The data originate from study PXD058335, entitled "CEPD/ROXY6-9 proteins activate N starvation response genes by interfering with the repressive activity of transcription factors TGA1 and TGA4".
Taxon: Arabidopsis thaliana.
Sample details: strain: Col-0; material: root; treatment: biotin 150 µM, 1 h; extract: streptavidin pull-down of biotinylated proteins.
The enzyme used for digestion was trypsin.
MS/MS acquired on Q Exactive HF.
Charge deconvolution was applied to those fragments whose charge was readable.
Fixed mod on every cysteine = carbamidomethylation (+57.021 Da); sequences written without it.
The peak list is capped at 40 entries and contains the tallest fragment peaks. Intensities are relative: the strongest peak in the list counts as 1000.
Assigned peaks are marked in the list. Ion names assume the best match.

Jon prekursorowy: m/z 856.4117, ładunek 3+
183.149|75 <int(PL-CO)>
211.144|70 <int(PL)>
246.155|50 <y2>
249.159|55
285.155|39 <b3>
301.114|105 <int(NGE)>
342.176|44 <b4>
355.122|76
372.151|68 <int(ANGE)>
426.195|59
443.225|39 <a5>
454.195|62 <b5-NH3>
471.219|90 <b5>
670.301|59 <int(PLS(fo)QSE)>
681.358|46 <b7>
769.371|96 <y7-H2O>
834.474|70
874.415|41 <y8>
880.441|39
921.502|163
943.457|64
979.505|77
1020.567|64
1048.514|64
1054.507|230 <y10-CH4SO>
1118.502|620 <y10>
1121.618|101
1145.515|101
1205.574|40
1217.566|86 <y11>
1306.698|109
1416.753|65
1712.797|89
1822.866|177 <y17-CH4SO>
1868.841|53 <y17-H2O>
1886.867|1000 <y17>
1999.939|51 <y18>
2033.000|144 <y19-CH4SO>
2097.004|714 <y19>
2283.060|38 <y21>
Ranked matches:
- VANGEPLPLS(fo)QSEVPM(ox)SGHAFEAR, probability 20%
- VANGEPLPLSQS(fo)EVPM(ox)SGHAFEAR, probability 20%
- none of these, probability 60%
Neutral mass: 2566.213 Da